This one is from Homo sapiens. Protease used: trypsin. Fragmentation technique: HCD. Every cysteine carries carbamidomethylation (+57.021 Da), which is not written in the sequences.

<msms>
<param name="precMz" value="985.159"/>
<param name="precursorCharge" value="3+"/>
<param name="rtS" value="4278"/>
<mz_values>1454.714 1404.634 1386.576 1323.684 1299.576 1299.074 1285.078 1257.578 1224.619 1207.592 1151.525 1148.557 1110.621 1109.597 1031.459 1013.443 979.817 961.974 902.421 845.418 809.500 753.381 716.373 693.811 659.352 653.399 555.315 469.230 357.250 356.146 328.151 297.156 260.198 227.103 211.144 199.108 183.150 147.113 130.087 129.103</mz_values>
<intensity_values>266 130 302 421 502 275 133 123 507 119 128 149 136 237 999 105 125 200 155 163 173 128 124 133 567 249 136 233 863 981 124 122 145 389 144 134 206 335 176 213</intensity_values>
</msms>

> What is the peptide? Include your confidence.
[Acetyl]-KLNFNGEGEPEELMVDNWRPAQPLK (99%)

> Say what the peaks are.
y1 +K (147.113) | y2 +L (260.198) | y3 +P (357.250) | y6 +PAQ (653.399) | y7 +R (809.500) | y9^2+ +NW (555.315) | b5 (659.352) | b6 +G (716.373) | b7 +E (845.418) | b11 (1257.578) | b12^2+ +E (693.811) | y1-H2O (129.103) | y1-NH3 (130.087) | int. PL-CO (183.150) | int. EP-CO (199.108) | int. PL (211.144) | int. EP (227.103) | int. PAQ (297.156) | int. EPE (356.146) | int. PEEL (469.230)

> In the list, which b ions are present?
b5, b6, b7, b11 and b12.

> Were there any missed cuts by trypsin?
missed=1; after K1.

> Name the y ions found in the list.
y1, y2, y3, y6, y7 and y9.

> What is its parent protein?
Carbonic anhydrase 2 (CA2, P00918), residues 227 to 251.